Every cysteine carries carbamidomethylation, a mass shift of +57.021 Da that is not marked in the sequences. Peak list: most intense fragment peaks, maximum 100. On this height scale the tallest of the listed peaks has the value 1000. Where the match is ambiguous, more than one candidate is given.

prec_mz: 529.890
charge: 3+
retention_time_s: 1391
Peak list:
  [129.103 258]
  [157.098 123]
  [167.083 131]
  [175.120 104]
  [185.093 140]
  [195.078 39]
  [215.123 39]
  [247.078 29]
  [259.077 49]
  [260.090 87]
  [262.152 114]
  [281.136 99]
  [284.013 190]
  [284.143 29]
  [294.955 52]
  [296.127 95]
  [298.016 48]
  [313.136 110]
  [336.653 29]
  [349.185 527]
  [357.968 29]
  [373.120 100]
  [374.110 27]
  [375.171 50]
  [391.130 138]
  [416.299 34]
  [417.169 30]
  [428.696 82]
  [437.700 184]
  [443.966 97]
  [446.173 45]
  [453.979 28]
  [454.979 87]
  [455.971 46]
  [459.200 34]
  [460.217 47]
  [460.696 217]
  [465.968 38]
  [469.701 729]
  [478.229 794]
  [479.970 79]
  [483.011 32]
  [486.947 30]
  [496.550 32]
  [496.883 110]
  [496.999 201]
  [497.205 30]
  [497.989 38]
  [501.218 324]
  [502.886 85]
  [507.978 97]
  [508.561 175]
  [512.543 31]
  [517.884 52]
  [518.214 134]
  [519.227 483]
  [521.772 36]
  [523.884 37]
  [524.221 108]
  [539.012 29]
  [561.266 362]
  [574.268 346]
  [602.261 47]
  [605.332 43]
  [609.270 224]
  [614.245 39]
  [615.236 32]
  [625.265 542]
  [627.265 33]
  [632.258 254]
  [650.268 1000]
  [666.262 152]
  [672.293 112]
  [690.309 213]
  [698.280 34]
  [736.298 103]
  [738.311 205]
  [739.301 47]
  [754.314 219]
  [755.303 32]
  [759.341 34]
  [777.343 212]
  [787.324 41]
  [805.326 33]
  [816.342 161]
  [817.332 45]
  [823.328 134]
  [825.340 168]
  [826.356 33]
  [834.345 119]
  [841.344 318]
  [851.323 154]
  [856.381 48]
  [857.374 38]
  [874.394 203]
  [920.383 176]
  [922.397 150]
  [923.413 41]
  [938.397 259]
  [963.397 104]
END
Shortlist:
- KMDGSMPSEM[Oxidation]ESSR: 99%
Calculated monoisotopic mass: 1586.6375 Da
Explained intensity: 65%
Backbone bonds with an ion: 10 of 13
Neutral mass: 1586.648 Da
Interpreted peaks: 175.120 y1, 262.152 y2, 349.185 y3, 478.229 y4, 625.265 y5, 313.136 y5++, 754.314 y6, 841.344 y7, 938.397 y8, 469.701 y8++, 375.171 b3, 519.227 b5, 650.268 b6, 963.397 b9, 460.217 y4-H2O, 561.266 y5-CH4SO, 281.136 y5-CH4SO++, 690.309 y6-CH4SO, 736.298 y6-H2O, 777.343 y7-CH4SO, 823.328 y7-H2O, 874.394 y8-CH4SO, 920.383 y8-H2O, 437.700 y8-CH4SO++, 460.696 y8-H2O++, 501.218 b5-H2O, 632.258 b6-H2O, 816.342 b8-H2O, 817.332 b8-NH3, 508.561 p-CH4SO+++, 523.884 p-H2O+++, 157.098 int(PS-CO), 167.083 int(PS-H2O), 185.093 int(PS), 247.078 int(MD), 260.090 int(DGS), 391.130 int(MDGS)

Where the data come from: Organism: Homo sapiens. Fragmentation = HCD.